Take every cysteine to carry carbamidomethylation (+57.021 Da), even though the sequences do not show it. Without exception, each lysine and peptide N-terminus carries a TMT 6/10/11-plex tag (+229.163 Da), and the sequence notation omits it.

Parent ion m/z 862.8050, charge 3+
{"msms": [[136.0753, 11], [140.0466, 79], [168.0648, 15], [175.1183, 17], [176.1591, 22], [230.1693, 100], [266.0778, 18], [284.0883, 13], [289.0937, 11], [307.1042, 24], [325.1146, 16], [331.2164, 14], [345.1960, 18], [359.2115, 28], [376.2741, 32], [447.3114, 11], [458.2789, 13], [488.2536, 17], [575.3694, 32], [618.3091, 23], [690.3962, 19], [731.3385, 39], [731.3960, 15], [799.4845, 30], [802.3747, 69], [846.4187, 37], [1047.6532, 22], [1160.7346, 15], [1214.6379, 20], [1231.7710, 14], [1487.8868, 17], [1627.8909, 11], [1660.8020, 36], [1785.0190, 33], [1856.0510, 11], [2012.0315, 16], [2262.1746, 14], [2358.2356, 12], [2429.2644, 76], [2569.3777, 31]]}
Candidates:
#1 EENEAPAEGAQAIKDQAK - 99%
Modified residues: only the fixed ones; Elemental formula: C102[13C]12H187N26[15N]3O38; Mass error: +1.0 ppm; Bond coverage: 12 of 17; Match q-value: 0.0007; Protein: RNA helicase (NEMVEDRAFT_v1g236766, A7RYW1); Observed mass: 2585.393 Da
Fragment ions:
376.2741,y1
447.3114,y2
575.3694,y3
690.3962,y4
1047.6532,y5
1160.7346,y6
1231.7710,y7
1487.8868,y10
1785.0190,y13
1856.0510,y14
359.2115,b1
488.2536,b2
731.3385,b4
802.3747,b5
2012.0315,b15
331.2164,a1
230.1693,tag ion

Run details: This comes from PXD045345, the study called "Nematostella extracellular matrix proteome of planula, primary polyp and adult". The origin of the sample is Nematostella vectensis. Sample conditions: material: decellularized mesoglea (extracellular matrix). The peptides come from proteins digested with trypsin. Spectrometer: Q Exactive.